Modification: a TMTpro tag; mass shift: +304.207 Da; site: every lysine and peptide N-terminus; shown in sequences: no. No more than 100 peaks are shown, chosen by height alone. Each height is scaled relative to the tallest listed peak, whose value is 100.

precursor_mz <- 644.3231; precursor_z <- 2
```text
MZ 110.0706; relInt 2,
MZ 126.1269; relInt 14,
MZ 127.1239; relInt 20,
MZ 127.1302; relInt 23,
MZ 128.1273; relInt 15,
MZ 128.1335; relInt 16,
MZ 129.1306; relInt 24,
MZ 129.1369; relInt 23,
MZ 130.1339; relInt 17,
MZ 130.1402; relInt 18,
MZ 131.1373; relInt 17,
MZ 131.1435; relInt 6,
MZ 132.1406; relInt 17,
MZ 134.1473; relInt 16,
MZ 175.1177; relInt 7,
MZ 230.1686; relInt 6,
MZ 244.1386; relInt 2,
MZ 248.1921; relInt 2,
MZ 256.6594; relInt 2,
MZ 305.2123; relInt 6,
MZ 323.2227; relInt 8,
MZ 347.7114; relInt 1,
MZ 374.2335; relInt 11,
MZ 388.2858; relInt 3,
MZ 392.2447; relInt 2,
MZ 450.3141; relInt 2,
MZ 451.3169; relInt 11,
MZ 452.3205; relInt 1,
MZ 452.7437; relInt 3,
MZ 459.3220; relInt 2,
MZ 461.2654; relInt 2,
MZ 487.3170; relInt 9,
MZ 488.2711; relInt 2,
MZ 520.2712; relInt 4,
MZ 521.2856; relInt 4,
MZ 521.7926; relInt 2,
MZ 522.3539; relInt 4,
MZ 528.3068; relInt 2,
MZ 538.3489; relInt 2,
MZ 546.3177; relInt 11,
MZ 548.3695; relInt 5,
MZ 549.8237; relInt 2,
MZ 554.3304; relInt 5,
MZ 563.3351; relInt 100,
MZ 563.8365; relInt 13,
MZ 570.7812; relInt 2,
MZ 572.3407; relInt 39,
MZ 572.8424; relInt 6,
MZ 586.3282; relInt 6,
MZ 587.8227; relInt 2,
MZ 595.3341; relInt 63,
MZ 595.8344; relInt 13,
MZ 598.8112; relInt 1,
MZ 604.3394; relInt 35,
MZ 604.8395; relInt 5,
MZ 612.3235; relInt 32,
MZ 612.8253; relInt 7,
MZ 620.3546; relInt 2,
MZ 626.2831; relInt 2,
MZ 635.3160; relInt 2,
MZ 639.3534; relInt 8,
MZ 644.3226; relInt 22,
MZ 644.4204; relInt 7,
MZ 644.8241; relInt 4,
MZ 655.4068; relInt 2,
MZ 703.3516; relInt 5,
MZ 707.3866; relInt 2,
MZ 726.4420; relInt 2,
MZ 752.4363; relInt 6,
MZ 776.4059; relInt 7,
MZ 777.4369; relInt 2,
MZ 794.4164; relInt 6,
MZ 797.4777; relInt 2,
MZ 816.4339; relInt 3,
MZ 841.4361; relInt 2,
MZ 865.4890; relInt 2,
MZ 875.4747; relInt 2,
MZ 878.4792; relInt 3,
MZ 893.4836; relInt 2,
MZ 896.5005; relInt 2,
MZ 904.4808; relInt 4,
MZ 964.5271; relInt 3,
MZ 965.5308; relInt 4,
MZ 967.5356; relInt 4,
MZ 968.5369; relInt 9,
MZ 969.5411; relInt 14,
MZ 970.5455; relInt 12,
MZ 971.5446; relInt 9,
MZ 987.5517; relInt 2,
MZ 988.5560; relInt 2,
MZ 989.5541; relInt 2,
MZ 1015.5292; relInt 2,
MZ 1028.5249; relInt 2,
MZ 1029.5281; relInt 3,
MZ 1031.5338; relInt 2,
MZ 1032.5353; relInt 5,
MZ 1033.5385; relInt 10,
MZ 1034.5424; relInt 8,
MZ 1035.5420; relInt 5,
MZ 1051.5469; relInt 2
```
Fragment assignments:
175.12	y1
703.35	y7
816.43	y8
639.35	y7-CH4SO
752.44	y8-CH4SO
487.32	b2-H3PO4
655.41	b4-H3PO4
726.44	b5-H3PO4
797.48	b6-H3PO4
595.33	parent-H3PO4++
612.32	parent-CH4SO++
635.32	parent-H2O++
644.32	parent++
305.21	whole tag
126.13	tag reporter
127.12	tag reporter
127.13	tag reporter
128.13	tag reporter
128.13	tag reporter
129.13	tag reporter
129.14	tag reporter
130.13	tag reporter
130.14	tag reporter
131.14	tag reporter
131.14	tag reporter
132.14	tag reporter
134.15	tag reporter
595.83	parent-H3PO4++ 13C
612.83	parent-CH4SO++ 13C
644.82	parent++ 13C
Sequences that fit:
  S[Phospho]LPAAAM[Oxidation]AR | 95%
Chemical formula: C45[13C]7H92N13[15N]2O18PS
Monoisotopic mass: 1286.6379 Da
Mass error: -4.8 ppm
Matched intensity: 48%
Observed mass: 1286.632 Da
Residues whose order the peaks leave open: P3-A8

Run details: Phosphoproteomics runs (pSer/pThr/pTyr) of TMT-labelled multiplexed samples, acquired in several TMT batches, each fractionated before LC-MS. Conditions of this sample: fraction: 5. The protease used was trypsin. Note that fragmentation was by HCD.